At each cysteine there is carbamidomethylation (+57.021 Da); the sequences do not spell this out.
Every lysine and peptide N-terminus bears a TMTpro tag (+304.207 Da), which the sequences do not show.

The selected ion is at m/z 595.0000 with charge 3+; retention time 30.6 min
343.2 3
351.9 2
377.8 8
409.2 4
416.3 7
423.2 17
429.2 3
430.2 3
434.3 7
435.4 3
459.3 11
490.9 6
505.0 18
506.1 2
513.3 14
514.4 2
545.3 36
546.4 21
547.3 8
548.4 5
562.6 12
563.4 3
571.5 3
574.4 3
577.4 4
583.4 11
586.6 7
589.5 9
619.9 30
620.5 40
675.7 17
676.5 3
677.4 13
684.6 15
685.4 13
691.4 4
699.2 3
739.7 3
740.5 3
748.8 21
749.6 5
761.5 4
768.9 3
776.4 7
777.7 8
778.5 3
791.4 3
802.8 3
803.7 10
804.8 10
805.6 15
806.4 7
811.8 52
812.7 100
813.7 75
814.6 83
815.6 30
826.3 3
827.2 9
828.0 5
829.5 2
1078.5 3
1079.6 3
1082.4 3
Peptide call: EAGEKDEQIR, 0.99
Mods: only the fixed ones
Formula: C63[13C]14H129N17[15N]4O26
Precursor mass error: +0.7 ppm
Bond coverage: 6 of 9
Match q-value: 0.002
From protein: Golgin subfamily A member 4 (Golga4, Q5U4E6)
Species: Rattus norvegicus
Precursor neutral mass: 1781.978 Da
Residues the ladder does not order: A2-E4, I9-R10
Labelled peaks:
343.2 3 n/a
351.9 2 n/a
377.8 8 n/a
409.2 4 n/a
416.3 7 y3+
423.2 17 n/a
429.2 3 n/a
430.2 3 n/a
434.3 7 b1+
435.4 3 n/a
459.3 11 n/a
490.9 6 n/a
505.0 18 n/a
506.1 2 n/a
513.3 14 n/a
514.4 2 n/a
545.3 36 y4+
546.4 21 n/a
547.3 8 n/a
548.4 5 n/a
562.6 12 b5++
563.4 3 n/a
571.5 3 n/a
574.4 3 n/a
577.4 4 n/a
583.4 11 n/a
586.6 7 n/a
589.5 9 n/a
619.9 30 b6++
620.5 40 n/a
675.7 17 y9++ or b7-H2O++
676.5 3 n/a
677.4 13 n/a
684.6 15 b7++
685.4 13 n/a
691.4 4 b4+
699.2 3 n/a
739.7 3 n/a
740.5 3 n/a
748.8 21 b8++
749.6 5 n/a
761.5 4 n/a
768.9 3 n/a
776.4 7 n/a
777.7 8 n/a
778.5 3 n/a
791.4 3 n/a
802.8 3 n/a
803.7 10 n/a
804.8 10 n/a
805.6 15 n/a
806.4 7 n/a
811.8 52 n/a
812.7 100 n/a
813.7 75 n/a
814.6 83 n/a
815.6 30 n/a
826.3 3 n/a
827.2 9 n/a
828.0 5 n/a
829.5 2 n/a
1078.5 3 n/a
1079.6 3 n/a
1082.4 3 n/a

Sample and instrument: Organism(s): Rattus norvegicus. Conditions of this sample: material: neurointermediate lobe of pituitary; strain: Sprague Dawley; fraction: 10. The protease used was trypsin. Instrument: Orbitrap Fusion Lumos; fragmentation: CID. Fragment m/z values are accurate only to about 0.5.